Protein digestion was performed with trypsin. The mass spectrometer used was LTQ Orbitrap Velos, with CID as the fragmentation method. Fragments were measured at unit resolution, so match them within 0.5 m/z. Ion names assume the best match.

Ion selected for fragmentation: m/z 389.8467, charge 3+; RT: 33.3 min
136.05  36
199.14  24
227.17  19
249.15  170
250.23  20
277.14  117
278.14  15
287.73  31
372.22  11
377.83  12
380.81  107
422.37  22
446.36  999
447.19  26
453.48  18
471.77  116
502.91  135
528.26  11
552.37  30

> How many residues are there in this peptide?
9 amino acid residues.

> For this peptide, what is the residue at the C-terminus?
It is arginine (R).

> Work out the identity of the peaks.
y4++: 287.73
y6++ +GE: 380.81
y7++ +M: 446.36
y8++ +L: 502.91
b2 +YL: 277.14
a2: 249.15

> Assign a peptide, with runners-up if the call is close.
  YLMGEFHDR: 0.99

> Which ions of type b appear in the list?
b2.